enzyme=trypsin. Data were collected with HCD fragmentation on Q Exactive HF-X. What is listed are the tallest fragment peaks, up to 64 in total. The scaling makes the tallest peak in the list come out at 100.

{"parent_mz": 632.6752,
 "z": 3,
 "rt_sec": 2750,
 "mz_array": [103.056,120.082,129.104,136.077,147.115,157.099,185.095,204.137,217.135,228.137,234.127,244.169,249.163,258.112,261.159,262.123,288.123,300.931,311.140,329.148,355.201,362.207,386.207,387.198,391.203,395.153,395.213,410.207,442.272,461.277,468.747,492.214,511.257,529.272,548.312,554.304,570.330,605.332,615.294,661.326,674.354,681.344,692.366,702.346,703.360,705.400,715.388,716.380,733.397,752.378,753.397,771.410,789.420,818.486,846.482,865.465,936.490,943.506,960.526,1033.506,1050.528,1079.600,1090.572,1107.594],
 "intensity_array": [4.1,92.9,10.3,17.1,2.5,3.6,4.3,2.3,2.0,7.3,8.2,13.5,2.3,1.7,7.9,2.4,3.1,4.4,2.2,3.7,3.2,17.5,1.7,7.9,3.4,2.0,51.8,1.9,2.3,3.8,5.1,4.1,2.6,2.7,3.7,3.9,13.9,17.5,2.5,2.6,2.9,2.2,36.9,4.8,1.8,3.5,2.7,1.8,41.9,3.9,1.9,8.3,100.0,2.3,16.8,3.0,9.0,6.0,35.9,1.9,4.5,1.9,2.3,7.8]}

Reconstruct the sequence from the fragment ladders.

Precursor neutral mass is 1895.004 Da (m/z 632.6752, charge state 3+).

Series: y; read from: C-terminus; start: water plus a proton (19.018):
y1 147.115: +128.097 = K
y2 204.137: +57.022 = G
y3 261.159: +57.022 = G
y4 362.207: +101.048 = T
y5 461.277: +99.070 = V
y6 548.312: +87.035 = S
y7 605.332: +57.020 = G
y8 692.366: +87.034 = S
y9 789.420: +97.054 = P
y10 936.490: +147.070 = F
y11 1050.528: +114.038 = N
Difference between MH+ and the last y ion: 845.48 = a gap of unknown composition

With a proton (1.007) as the starting point, the b ladder from the N-terminus reads:
b(n) 442.272: +441.265 = a gap of unknown composition
b(n) 570.330: +128.058 = a gap consistent with Q, or A + G
b(n) 733.397: +163.067 = Y
b(n) 846.482: +113.085 = L/I
b(n) 960.526: +114.044 = N
b(n) 1107.594: +147.068 = F

Sequence with mass gaps: <gap 441.265><gap 128.058>YLNFPSGSVTGGK. Leu and Ile weigh the same, so both are written L.

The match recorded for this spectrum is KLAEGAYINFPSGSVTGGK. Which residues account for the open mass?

KLAE accounts for the 441.265 gap (calc. 441.259).
GA accounts for the 128.058 gap (calc. 128.059).
Its calculated mass is 1894.979 Da, and the precursor gives 1895.004.

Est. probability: 0.99
Ion assignments: {"147.115": "y1", "204.137": "y2", "261.159": "y3", "362.207": "y4", "461.277": "y5", "548.312": "y6", "605.332": "y7", "692.366": "y8", "789.420": "y9", "395.213": "y9^2", "936.490": "y10", "468.747": "y10^2", "1050.528": "y11", "442.272": "b4", "570.330": "b6", "733.397": "b7", "846.482": "b8", "960.526": "b9", "1107.594": "b10", "554.304": "b10^2", "129.104": "y1-18", "674.354": "y8-18", "771.410": "y9-18", "386.207": "y9-18^2", "1033.506": "y11-17", "715.388": "b7-18", "943.506": "b9-17", "1090.572": "b10-17", "705.400": "a7", "818.486": "a8", "1079.600": "a10", "157.099": "internal PS-28", "185.095": "internal PS", "228.137": "internal IN", "234.127": "internal NF-28", "258.112": "internal AEG", "262.123": "internal NF", "329.148": "internal AEGA", "391.203": "internal YIN", "529.272": "internal PSGSVT", "120.082": "immonium F", "136.077": "immonium Y"}
Likely co-fragmented peptide: SEALLASTGFNR (2+, m/z 633.34): b3 288.123, y6 681.344, y7 752.378, y8 865.465